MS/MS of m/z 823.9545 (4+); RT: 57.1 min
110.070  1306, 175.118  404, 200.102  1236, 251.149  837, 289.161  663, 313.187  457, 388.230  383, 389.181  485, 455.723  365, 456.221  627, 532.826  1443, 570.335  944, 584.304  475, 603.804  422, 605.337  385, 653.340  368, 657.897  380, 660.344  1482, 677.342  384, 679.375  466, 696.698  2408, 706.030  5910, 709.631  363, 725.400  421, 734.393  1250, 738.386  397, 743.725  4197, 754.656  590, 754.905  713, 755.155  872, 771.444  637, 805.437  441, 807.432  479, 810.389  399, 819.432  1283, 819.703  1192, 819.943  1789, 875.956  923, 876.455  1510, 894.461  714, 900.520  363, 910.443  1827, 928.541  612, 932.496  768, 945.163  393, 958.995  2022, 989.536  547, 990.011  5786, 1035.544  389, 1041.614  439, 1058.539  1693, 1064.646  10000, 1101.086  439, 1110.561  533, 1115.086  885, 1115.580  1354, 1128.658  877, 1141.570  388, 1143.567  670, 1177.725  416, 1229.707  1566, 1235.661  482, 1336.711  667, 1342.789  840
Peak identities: 1064.646: y10+, 532.826: y10++, 1177.725: y11+, 657.897: y12++, 456.221: b4+, 875.956: b15++, 584.304: b15+++, 932.496: b16++, 990.011: b17++, 660.344: b17+++, 1058.539: b18++, 706.030: b18+++, 1115.086: b19++, 743.725: b19+++, 945.163: b25+++, 819.703: precursor-NH3++++, 251.149: internal HI, 605.337: internal PGHSLL, 110.070: imm(H), 876.455: b15++ isotope, 1115.580: b19++ isotope
What it could be:
  SRPDRPKPVSPPC[Carbamidomethyl]YIIDHIPGHSLLLSIK 90%
Elemental formula: C149H242N42O40S
Monoisotopic mass: 3291.7914 Da
Bonds covered: 7 of 28
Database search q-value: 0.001
Residues the ladder does not order: S1-D4, R5-I15, P20-L25, L26-K29

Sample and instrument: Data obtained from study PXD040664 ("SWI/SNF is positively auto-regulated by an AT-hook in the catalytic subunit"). The origin of the sample is Saccharomyces cerevisiae. Conditions of this sample: material: purified SWI/SNF complex bound to nucleosomes; treatment: BS3 crosslinking; dose: 115 uM BS3; time: 2 h crosslinking. The peptides come from proteins digested with trypsin. Acquired on LTQ Orbitrap Elite with HCD.